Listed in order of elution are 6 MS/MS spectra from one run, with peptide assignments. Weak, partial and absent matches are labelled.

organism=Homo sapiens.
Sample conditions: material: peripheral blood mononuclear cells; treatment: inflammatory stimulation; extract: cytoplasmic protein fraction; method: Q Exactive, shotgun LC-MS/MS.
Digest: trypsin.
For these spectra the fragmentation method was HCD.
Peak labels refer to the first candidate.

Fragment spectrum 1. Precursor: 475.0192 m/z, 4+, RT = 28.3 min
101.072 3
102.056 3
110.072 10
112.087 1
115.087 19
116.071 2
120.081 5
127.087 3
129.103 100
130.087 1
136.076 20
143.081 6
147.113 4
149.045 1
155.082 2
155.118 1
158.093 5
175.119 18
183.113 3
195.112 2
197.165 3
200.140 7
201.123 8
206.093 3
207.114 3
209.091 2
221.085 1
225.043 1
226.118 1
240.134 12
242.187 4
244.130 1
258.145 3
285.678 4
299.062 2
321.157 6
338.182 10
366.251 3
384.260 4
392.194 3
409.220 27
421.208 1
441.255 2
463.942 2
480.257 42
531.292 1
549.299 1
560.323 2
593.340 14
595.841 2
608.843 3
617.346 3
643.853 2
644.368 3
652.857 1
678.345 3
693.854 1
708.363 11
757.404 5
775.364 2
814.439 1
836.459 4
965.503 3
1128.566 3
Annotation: y1 175.119 | y2 338.182 | y3 409.220 | y4 480.257 | y5 593.340 | y6 708.363 | y7 836.459 | y8 965.503 | y9 1128.566 | y12²⁺ 757.404 | b2 143.081 | b4 384.260 | b11²⁺ 652.857 | y1-NH3 158.093 | y2-NH3 321.157 | y3-NH3 392.194 | b3-H2O²⁺ 127.087 | b4-H2O 366.251 | b11-H2O²⁺ 643.853 | a2 115.087 | internal AK 200.140 | internal KE-H2O 240.134 | internal KL 242.187 | internal KD 244.130 | internal KE 258.145 | internal EKY 421.208 | internal KEKY 549.299 | imm. E 102.056 | imm. R-NH3 112.087 | imm. Y 136.076
Match: AAKLKEKYEKDIAAYR
Est. probability: 99%
PTMs: none
Neutral mass: 1896.048 Da
Stretches of unproven order: K3-L4, K5-K7

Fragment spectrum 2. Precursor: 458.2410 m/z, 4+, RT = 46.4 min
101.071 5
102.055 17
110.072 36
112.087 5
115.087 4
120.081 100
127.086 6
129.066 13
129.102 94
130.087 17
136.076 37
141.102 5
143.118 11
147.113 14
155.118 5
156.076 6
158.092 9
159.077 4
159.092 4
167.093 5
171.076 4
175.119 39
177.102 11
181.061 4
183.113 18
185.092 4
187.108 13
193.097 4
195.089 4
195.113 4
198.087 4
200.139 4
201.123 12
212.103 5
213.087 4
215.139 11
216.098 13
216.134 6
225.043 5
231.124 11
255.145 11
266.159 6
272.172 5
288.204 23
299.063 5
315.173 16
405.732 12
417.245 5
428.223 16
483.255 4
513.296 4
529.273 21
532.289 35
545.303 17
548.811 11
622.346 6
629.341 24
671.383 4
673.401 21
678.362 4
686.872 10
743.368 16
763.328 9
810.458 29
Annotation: y1 175.119 | y2 288.204 | y3 417.245 | y4 545.303 | y5 673.401 | y6 810.458 | y6²⁺ 405.732 | y8²⁺ 513.296 | y9²⁺ 548.811 | y10²⁺ 622.346 | y11²⁺ 686.872 | b2 216.098 | y1-NH3 158.092 | y11-NH3²⁺ 678.362 | b2-H2O 198.087 | imm. Q 101.071 | imm. E 102.055 | imm. H 110.072 | imm. R-NH3 112.087 | imm. F 120.081
Match: TNLEEFASKHKQEIR
Est. probability: 99%
PTMs: none
Neutral mass: 1828.935 Da
Stretches of unproven order: T1-N2, L3-E4, S8-K9

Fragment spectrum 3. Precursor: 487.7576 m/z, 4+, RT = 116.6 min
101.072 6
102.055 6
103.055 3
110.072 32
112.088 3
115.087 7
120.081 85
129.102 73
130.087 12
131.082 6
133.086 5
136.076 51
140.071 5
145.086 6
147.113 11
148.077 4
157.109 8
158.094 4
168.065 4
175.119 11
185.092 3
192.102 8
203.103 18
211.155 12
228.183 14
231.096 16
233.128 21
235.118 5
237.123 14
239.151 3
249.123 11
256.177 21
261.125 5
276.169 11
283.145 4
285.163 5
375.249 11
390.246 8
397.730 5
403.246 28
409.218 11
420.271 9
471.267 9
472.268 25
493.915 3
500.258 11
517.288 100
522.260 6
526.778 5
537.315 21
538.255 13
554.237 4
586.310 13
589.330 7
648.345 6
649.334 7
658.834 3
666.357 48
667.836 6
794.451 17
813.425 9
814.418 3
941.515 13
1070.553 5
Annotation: y1 147.113 | y3 390.246 | y4 537.315 | y5 666.357 | y6 794.451 | y6²⁺ 397.730 | y7 941.515 | y7²⁺ 471.267 | y9²⁺ 586.310 | y10²⁺ 667.836 | b2 256.177 | b3 403.246 | b4 517.288 | y1-H2O 129.102 | y1-NH3 130.087 | y5-H2O 648.345 | y5-NH3 649.334 | y8-H2O²⁺ 526.778 | y10-H2O²⁺ 658.834 | b2-NH3 239.151 | b2-NH3²⁺ 120.081 | b4-NH3 500.258 | a2 228.183 | a3 375.249 | internal TE-CO 203.103 | internal TE 231.096 | internal PY-CO 233.128 | internal PY 261.125 | internal FK 276.169 | imm. E 102.055 | imm. R-NH3 112.088 | imm. Y 136.076
Match: RVFNPYTEFKEFSRK
Est. probability: 99%
PTMs: none
Neutral mass: 1947.001 Da
Stretches of unproven order: R1-V2, T7-E8, S13-R14

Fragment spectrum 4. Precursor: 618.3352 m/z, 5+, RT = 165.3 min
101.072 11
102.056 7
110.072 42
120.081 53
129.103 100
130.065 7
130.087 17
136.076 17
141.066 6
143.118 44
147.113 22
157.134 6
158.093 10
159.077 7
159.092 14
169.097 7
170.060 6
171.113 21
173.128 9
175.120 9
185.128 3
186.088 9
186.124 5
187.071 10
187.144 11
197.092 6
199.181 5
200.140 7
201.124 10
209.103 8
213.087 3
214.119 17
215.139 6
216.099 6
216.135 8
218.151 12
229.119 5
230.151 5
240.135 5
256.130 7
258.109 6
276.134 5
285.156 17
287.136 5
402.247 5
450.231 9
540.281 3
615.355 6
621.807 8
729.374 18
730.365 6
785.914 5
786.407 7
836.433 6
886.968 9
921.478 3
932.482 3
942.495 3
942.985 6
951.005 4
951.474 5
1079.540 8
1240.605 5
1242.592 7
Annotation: y1 147.113 | y2 218.151 | y9 932.482 | y10 1079.540 | y10²⁺ 540.281 | y11 1242.592 | y11²⁺ 621.807 | y13²⁺ 729.374 | y14²⁺ 785.914 | y15²⁺ 836.433 | y16²⁺ 886.968 | y17²⁺ 951.005 | b2 214.119 | b3 285.156 | y1-H2O 129.103 | y1-NH3 130.087 | y2-H2O 200.140 | y2-NH3 201.124 | y17-NH3²⁺ 942.495 | b2-NH3 197.092 | a2 186.124 | imm. Q 101.072 | imm. E 102.056 | imm. F 120.081 | imm. Y 136.076
Match: VNAVKTKVEAFQTTISKYFSERGDAVAK
Est. probability: 90%
PTMs: none
Neutral mass: 3086.640 Da
Stretches of unproven order: V1-N2, V4-F11, S16-K17, S20-V26

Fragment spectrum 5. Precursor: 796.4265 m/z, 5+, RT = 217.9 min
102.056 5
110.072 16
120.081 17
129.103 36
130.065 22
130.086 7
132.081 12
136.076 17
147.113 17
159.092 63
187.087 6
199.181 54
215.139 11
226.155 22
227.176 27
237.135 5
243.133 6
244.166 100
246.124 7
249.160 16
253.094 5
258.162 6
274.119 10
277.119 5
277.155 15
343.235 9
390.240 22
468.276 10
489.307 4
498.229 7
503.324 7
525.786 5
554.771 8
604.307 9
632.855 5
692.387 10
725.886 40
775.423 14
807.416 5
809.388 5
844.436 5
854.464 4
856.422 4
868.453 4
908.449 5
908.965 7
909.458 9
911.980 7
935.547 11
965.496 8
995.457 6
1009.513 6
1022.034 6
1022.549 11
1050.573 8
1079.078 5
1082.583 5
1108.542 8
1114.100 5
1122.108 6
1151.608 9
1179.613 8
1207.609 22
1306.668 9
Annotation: y1 147.113 | y2 244.166 | y3 343.235 | y8 935.547 | y8²⁺ 468.276 | y9 1050.573 | y9²⁺ 525.786 | y10 1151.608 | y11²⁺ 632.855 | y13²⁺ 725.886 | y14²⁺ 775.423 | y15²⁺ 868.453 | y16²⁺ 911.980 | b2 227.176 | b3 390.240 | b4 503.324 | b9 1082.583 | b17²⁺ 1022.034 | b19²⁺ 1122.108 | y1-H2O 129.103 | y1-NH3 130.086 | y2-H2O 226.155 | b8-H2O 965.496 | a2 199.181 | internal LT 215.139 | internal VH 237.135 | internal EL 243.133 | internal SW-CO 246.124 | internal IY-CO 249.160 | internal HD 253.094 | internal SW 274.119 | internal FE 277.119 | internal IY 277.155 | internal IYIV 489.307 | imm. E 102.056 | imm. H 110.072 | imm. F 120.081 | imm. Y 136.076 | imm. W 159.092
Match: IIYIVHDEVKDKAFELELSWVGELTN(deam)GRHEIVPK
Est. probability: 99%
PTMs: deamidation on N26
Neutral mass: 3977.096 Da
Stretches of unproven order: V5-V9, K10-E17, G22-E23, G27-I31

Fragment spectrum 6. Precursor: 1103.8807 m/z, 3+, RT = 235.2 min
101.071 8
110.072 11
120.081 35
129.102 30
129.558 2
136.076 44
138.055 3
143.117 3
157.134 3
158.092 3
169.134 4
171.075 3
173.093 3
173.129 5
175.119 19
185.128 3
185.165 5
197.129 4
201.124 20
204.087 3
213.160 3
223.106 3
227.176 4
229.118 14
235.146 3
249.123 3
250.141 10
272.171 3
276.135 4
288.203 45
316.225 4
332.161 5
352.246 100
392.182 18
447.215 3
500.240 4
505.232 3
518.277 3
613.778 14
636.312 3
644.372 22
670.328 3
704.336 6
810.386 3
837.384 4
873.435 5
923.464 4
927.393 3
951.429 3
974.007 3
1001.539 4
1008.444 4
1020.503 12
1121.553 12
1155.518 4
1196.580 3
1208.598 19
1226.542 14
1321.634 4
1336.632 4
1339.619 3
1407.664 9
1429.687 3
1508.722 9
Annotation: y1 175.119 | y2 288.203 | y5 644.372 | y7 873.435 | y8 1020.503 | y9 1121.553 | y10 1208.598 | y11 1336.632 | y12 1407.664 | y12²⁺ 704.336 | y13 1508.722 | b2 229.118 | b3 392.182 | b8 951.429 | b9 1008.444 | b10 1155.518 | b11 1226.542 | b11²⁺ 613.778 | b12 1339.619 | b12²⁺ 670.328 | y1-NH3 158.092 | b12-H2O 1321.634 | a2 201.124 | internal AL-CO 157.134 | internal TA 173.093 | internal AL 185.128 | internal LV-CO 185.165 | internal LV 213.160 | internal TF 249.123 | internal GFA 276.135 | imm. Q 101.071 | imm. F 120.081 | imm. Y 136.076
Match: DLYMKN(deam)GQGFALVYSITAQSTFNDLQDLR
Est. probability: 80%
Not ruled out: DLYMKNGQ(deam)GFALVYSITAQSTFNDLQDLR (prob. 10%)
Neutral mass: 3308.620 Da